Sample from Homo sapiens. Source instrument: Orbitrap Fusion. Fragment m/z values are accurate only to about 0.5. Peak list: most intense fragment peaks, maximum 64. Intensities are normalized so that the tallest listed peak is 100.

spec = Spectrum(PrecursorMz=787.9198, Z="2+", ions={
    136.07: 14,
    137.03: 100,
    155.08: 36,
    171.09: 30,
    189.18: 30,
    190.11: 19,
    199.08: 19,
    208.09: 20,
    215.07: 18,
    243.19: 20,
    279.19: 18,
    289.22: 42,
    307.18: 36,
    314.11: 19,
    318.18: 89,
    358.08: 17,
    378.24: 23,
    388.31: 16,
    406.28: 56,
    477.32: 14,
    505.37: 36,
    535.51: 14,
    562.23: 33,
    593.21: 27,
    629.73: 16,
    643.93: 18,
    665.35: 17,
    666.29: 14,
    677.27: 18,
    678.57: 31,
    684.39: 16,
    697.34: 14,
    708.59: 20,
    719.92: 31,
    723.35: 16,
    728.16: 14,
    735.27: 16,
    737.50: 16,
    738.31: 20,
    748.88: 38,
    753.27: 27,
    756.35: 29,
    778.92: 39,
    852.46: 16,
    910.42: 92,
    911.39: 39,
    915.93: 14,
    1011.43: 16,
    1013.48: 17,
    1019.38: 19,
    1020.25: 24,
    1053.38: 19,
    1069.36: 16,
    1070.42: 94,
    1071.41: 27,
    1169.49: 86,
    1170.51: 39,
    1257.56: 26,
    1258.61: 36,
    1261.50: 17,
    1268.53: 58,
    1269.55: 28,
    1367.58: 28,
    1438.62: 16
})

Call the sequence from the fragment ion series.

Since the precursor at m/z 787.9198 has charge 2+, its neutral mass is 1573.825 Da.

In the y series, reading runs from the C-terminus and begins at water plus a proton (19.018):
y 155.08: +136.06 = a gap of unknown composition
y 318.18: +163.10 = Y
y 562.23: +244.05 = a gap consistent with D + E, or F + P, or L/I + M, or M(+15.99) + P
y 677.27: +115.04 = D
y 910.42: +233.15 = a gap of unknown composition
y 1070.42: +160.00 = C(+57.02)
y 1169.49: +99.07 = V
y 1268.53: +99.04 = V
y 1367.58: +99.05 = V
y 1438.62: +71.04 = A
The last y ion falls 136.21 short of MH+, which corresponds to a gap of unknown composition

b ladder (N-terminus first), start = proton (1.007):
b 208.09: +207.08 = a gap of unknown composition
b 307.18: +99.09 = V
b 406.28: +99.10 = V
b 505.37: +99.09 = V
b 665.35: +159.98 = C(+57.02)
b 1013.48: +348.13 = a gap of unknown composition
b 1257.56: +244.08 = a gap consistent with D + E, or F + P, or L/I + M, or M(+15.99) + P
From the final b ion to the full peptide (MH+, water subtracted): 299.26 = a gap consistent with L/I + W

Result: <136.21>AVVVC[+57.0215]<233.15>D<244.08>Y<136.06>, incomplete where a mass is shown.

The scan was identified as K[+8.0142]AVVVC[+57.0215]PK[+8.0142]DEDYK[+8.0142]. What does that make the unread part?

136.21 Da is K[+8.0142], whose residues add up to 136.109.
233.15 Da is PK[+8.0142], whose residues add up to 233.162.
244.08 Da is ED, whose residues add up to 244.070.
136.06 Da is K[+8.0142], whose residues add up to 136.109.
Total: 1573.824 Da calculated, 1573.825 Da from the precursor.

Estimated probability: 99%
Matched peaks: immonium Y (136.07), y(1)-H2O (137.03), y(1) (155.08), b(2) (208.09), a(3) (279.19), b(3)-H2O (289.22), b(3) (307.18), y(2) (318.18), a(4) (378.24), b(4)-H2O (388.31), b(4) (406.28), a(5) (477.32), b(5) (505.37), y(4) (562.23), b(6) (665.35), y(5) (677.27), y(11) 2+ (684.39), y(12) 2+ (719.92), p-H2O 2+ (778.92), y(7) (910.42), y(7) M+1 (911.39), b(9) (1013.48), y(8)-NH3 (1053.38), y(8) (1070.42), y(8) M+1 (1071.41), y(9) (1169.49), y(9) M+1 (1170.51), b(11) (1257.56), y(10) (1268.53), y(10) M+1 (1269.55), y(11) (1367.58), y(12) (1438.62)